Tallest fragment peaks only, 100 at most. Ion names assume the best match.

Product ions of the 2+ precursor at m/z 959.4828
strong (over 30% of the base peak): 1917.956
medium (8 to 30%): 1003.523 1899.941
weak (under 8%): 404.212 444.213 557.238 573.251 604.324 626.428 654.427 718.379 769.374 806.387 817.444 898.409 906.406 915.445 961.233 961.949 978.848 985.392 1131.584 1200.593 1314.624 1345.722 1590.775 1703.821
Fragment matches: 404.21 -> y4, 444.21 -> b4, 573.25 -> b5, 604.32 -> y6, 718.38 -> y7, 769.37 -> b6-H2O, 817.44 -> y8, 898.41 -> b7-NH3, 915.45 -> b7, 1003.52 -> y9, 1131.58 -> y10, 1200.59 -> b9, 1314.62 -> b10, 1345.72 -> y11, 1703.82 -> y14, 1917.96 -> precursor
Shortlist: {"TLNDEK(+86.04)QWVNTVAGEK": 0.90}
PTMs: hydroxyisobutyrylation on K6
Molecular formula: C83H132N22O30
Intensity explained: 86%
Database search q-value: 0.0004
Protein match: Haptoglobin (Hp, Q61646)
Location: 67-82
Measured neutral mass: 1916.951 Da
Termini: one end was not made by the enzyme
Residues whose order the peaks leave open: T1-L2, N3-D4, T11-V12, A13-K16

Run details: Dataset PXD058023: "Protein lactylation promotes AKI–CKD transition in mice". Source organism: Mus musculus. Sample conditions: material: kidney. enzyme=trypsin. Instrument used: timsTOF Pro. Charge deconvolution was applied to those fragments whose charge was readable.